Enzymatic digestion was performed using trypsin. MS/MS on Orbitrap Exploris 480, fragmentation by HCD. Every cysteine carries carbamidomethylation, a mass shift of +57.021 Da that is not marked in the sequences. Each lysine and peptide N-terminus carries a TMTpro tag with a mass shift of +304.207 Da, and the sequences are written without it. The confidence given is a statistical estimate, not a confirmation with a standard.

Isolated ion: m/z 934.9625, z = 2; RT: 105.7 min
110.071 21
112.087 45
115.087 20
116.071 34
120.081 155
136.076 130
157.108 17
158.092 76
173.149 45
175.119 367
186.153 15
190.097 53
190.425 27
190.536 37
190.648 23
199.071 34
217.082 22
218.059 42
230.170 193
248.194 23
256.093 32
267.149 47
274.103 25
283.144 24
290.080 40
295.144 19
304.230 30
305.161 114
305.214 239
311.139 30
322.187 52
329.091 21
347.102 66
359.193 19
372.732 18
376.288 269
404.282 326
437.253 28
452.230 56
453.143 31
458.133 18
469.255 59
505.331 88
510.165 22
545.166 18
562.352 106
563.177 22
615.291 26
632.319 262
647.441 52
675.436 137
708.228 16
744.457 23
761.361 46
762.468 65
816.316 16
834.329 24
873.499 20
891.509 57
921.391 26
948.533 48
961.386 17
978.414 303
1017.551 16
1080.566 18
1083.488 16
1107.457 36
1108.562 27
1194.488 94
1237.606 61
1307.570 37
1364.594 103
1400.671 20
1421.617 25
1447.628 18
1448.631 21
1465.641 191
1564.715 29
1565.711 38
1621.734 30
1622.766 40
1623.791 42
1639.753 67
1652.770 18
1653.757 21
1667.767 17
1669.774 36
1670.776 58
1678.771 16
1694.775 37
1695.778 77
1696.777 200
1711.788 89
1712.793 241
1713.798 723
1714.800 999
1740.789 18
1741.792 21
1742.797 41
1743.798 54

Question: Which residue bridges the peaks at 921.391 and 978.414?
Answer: For a gap of 57.023, the match is glycine (G), with residue mass 57.021.

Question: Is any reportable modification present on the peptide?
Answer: No, there is none to report.

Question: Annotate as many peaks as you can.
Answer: y1 (175.12), y2 (322.19), y3 (469.26), y4 (632.32), y5 (761.36), y6 (921.39), y7 (978.41), y8 (1107.46), y9 (1194.49), y10 (1307.57), y11 (1364.59), y12 (1465.64), b1 (404.28), b2 (505.33), b3 (562.35), b4 (675.44), b5 (762.47), b6 (891.51), b7 (948.53), b8 (1108.56), b9 (1237.61), b10 (1400.67), y1-H2O (157.11), y1-NH3 (158.09), y2-NH3 (305.16), y3-NH3 (452.23), y4-NH3 (615.29), y7-NH3 (961.39), y12-H2O (1447.63), b5-H2O (744.46), b6-H2O (873.50), a1 (376.29), a4 (647.44), a8 (1080.57), internal SE-H2O (199.07), internal SE (217.08), internal GC (218.06), internal SEG-H2O (256.09), internal FF-CO (267.15), internal SEG (274.10), internal YF-CO (283.14), internal CE (290.08), internal FF (295.14), internal YF (311.14), internal EGC-H2O (329.09), internal EGC (347.10), internal TGLS (359.19), internal CEY (453.14), internal GCEY (510.17), imm. R-NH3 (112.09), imm. F (120.08), imm. Y (136.08), intact tag (305.21), y12-H2O 13C (1448.63)

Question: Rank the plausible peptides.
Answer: VTGLSEGCEYFFR, 0.99

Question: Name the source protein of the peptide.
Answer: Titin (TTN, Q8WZ42), residues 21855 to 21867.

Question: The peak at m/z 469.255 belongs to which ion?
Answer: The peak at m/z 469.255 comes from y3, that is, the last 3 residues (FFR), charge 1+.

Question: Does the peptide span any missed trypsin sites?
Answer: No site was missed.